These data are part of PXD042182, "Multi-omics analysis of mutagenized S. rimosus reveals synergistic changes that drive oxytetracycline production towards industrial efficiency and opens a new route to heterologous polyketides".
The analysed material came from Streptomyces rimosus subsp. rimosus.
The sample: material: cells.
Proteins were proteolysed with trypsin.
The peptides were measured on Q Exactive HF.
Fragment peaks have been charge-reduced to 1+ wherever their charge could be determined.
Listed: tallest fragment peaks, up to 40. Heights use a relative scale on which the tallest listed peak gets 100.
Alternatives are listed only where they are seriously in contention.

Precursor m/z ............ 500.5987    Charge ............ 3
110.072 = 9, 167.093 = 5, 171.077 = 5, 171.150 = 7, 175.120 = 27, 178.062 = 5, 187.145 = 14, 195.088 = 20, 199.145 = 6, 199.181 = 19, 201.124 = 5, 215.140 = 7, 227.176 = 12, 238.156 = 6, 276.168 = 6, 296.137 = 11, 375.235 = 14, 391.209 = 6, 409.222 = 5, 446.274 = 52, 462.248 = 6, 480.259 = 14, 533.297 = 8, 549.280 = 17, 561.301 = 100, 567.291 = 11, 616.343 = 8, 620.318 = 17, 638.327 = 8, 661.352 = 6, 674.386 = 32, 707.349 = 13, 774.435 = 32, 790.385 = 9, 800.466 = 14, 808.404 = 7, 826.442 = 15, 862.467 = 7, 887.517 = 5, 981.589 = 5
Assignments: 175.120 y1+, 375.235 y3+, 446.274 y4+, 561.301 y5+, 674.386 y6+, 862.467 y8+, 195.088 b2+, 296.137 b3+, 409.222 b4+, 480.259 b5+, 567.291 b6+, 638.327 b7+, 391.209 b4-H2O+, 462.248 b5-H2O+, 549.280 b6-H2O+, 620.318 b7-H2O+, 707.349 b8-H2O+, 808.404 b9-H2O+, 167.093 a2+, 187.145 internal TL-CO, 201.124 internal SI, 215.140 internal TL, 110.072 H immonium
Best hit: GHTLASASTLDASIR (very high)
Mods: none; Calculated mass: 1498.7740 Da; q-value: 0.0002; Measured neutral mass: 1498.774 Da